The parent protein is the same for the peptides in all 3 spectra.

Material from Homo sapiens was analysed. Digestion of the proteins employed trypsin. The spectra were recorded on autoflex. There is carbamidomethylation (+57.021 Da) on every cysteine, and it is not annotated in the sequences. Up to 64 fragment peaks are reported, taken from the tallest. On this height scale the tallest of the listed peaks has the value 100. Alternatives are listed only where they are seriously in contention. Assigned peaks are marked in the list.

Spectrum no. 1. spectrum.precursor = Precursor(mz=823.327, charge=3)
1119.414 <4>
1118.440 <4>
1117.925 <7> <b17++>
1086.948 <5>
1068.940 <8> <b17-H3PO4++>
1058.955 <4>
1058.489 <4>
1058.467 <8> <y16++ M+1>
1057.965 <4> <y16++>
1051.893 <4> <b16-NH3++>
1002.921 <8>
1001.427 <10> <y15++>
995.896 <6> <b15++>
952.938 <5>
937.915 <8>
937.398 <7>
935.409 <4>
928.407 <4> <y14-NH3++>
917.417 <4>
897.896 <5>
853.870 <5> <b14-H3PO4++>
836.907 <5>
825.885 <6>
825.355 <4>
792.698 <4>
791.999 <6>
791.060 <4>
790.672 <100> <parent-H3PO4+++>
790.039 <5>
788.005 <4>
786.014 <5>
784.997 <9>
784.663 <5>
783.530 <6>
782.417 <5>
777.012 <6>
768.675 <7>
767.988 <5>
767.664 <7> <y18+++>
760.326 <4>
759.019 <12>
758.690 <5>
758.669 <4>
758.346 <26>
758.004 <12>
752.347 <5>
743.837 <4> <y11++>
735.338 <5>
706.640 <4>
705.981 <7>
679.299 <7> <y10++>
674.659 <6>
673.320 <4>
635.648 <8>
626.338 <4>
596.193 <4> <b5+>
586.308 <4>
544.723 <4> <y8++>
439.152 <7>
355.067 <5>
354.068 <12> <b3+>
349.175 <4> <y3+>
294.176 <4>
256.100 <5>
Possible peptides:
#1 S(ph)GELEQEEERLS(ph)KEWEDSK [high, 99%]

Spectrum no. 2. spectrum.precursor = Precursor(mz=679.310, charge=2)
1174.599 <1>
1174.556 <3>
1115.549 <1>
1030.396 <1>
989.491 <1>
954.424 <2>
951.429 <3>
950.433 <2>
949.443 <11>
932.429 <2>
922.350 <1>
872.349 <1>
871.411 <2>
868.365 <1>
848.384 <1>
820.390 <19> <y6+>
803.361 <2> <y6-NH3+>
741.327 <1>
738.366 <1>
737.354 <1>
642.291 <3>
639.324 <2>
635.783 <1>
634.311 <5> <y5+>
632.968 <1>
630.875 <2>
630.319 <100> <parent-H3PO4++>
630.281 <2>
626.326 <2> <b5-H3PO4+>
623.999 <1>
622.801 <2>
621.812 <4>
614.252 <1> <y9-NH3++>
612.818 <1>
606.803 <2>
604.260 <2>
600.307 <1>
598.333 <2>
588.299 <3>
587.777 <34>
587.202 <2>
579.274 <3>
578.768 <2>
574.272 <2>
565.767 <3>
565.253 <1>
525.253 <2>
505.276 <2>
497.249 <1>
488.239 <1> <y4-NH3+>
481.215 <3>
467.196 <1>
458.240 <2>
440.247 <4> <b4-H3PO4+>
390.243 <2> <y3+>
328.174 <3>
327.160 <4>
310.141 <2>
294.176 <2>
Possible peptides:
#1 LS(ph)KEWEDSKR [high, 99%]

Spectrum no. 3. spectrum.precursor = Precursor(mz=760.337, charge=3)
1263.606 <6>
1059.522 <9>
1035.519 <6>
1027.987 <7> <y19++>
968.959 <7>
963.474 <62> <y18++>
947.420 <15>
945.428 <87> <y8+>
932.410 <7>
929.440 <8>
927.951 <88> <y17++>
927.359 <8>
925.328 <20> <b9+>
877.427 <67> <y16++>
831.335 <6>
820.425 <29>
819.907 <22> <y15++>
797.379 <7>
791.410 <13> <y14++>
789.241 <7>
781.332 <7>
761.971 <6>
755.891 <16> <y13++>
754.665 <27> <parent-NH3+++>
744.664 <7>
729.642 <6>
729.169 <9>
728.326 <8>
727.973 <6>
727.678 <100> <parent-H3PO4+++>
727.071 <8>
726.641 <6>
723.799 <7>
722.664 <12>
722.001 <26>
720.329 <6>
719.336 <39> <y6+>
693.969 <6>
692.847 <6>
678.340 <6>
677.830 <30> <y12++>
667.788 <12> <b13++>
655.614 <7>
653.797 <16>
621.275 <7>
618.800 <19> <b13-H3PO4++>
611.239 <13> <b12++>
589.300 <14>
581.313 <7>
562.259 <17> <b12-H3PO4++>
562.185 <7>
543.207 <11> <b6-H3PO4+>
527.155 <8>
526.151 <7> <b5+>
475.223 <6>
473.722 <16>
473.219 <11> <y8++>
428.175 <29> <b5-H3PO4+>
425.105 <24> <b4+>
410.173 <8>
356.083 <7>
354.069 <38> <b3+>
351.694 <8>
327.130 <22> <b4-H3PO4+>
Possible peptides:
#1 S(ph)GEATDGARPQALPEPMQESK [high, 99%]

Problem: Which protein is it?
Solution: Chromogranin-A (CHGA, P10645).

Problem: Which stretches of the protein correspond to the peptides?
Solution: SGEATDGARPQALPEPMQESK (142-162), SGELEQEEERLSKEWEDSK (322-340), LSKEWEDSKR (332-341).

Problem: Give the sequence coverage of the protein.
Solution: Coverage: 41 of 457 residues, 9%.